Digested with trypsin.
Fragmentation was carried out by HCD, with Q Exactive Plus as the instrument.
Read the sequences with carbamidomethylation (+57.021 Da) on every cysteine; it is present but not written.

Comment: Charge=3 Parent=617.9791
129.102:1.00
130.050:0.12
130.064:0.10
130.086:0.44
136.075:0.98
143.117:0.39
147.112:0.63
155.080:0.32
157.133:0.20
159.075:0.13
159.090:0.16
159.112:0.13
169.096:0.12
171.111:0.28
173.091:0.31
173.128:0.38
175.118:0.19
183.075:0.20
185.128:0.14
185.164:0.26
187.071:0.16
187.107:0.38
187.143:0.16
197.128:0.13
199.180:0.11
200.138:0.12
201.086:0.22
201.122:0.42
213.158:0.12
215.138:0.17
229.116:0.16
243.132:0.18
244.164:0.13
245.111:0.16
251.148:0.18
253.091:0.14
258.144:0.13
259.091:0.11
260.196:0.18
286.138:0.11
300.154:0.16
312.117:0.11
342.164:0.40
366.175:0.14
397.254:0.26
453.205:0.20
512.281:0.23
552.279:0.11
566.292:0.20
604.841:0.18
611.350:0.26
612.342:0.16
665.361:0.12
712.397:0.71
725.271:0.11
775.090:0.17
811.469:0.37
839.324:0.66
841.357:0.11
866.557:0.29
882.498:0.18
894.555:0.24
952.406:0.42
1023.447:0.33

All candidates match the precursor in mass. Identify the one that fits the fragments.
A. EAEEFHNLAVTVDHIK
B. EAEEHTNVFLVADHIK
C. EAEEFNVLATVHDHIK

A = EAEEFHNLAVTVDHIK. Matched fragment ions of the b and y series: 9 for A, 5 for B and 5 for C.

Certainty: very high, 99%
Assignments:
y1-H2O 129.102
y1-NH3 130.086
y1 147.112
a2 173.091
b2-H2O 183.075
b2 201.086
y2 260.196
b3-H2O 312.117
DHI internal 366.175
y3 397.254
TVDH internal 453.205
y4 512.281
y5 611.350
y6 712.397
y7 811.469
b7-H2O 839.324
y8 882.498
b8-H2O 952.406
b9-H2O 1023.447